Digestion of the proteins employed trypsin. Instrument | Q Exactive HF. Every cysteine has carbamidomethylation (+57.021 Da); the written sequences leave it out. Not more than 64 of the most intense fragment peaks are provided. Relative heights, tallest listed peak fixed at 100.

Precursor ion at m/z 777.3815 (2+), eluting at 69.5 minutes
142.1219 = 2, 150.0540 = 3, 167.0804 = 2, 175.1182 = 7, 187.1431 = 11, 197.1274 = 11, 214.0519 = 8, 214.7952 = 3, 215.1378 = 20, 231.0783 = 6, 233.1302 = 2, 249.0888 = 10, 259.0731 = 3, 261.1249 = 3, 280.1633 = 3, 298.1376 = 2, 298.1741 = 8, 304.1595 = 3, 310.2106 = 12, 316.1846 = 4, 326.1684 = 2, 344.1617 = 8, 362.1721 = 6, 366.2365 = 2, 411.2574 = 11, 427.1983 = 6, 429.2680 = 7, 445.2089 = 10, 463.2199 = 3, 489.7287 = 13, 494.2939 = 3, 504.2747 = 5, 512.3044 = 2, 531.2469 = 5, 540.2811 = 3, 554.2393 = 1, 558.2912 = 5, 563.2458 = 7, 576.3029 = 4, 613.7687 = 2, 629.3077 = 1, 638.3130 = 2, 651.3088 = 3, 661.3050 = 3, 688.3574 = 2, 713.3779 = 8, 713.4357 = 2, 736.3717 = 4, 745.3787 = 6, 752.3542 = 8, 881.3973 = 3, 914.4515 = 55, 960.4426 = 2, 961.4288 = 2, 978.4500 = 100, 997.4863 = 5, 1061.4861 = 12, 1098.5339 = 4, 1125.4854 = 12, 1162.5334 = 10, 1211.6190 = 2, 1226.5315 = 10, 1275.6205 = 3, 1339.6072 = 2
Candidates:
* LTLTM[Oxidation]PETM[Oxidation]SIER: 99%
Modifications: oxidation on M5 and oxidation on M9 | Precursor mass error: +0.5 ppm | Explained intensity: 83% | Backbone bonds with an ion: 10 of 12 | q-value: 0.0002 | Precursor neutral mass: 1552.748 Da | Order taken from the database: L1-T2, S10-I11
Labelled peaks: {"175.1182": "y1 +R", "304.1595": "y2 +E", "504.2747": "y4 +SI", "651.3088": "y5 +M[Oxidation]", "752.3542": "y6 +T", "881.3973": "y7 +E", "978.4500": "y8 +P", "489.7287": "y8^2+", "1125.4854": "y9 +M[Oxidation]", "563.2458": "y9^2+", "1226.5315": "y10 +T", "613.7687": "y10^2+", "1339.6072": "y11 +L", "215.1378": "b2 +LT", "429.2680": "b4 +LT", "576.3029": "b5 +M[Oxidation]", "688.3574": "y6-CH4SO", "914.4515": "y8-CH4SO", "960.4426": "y8-H2O", "961.4288": "y8-NH3", "1061.4861": "y9-CH4SO", "531.2469": "y9-CH4SO^2+", "554.2393": "y9-H2O^2+", "1162.5334": "y10-CH4SO", "1275.6205": "y11-CH4SO", "661.3050": "y11-H2O^2+", "197.1274": "b2-H2O", "310.2106": "b3-H2O", "411.2574": "b4-H2O", "512.3044": "b5-CH4SO", "558.2912": "b5-H2O", "187.1431": "a2", "745.3787": "prec-CH4SO^2+", "231.0783": "int(TM[Oxidation]-H2O)", "249.0888": "int(TM[Oxidation])", "298.1741": "int(TLT-H2O)", "316.1846": "int(TLT)", "344.1617": "int(LTM[Oxidation]-H2O)", "362.1721": "int(LTM[Oxidation])", "463.2199": "int(TLTM[Oxidation])"}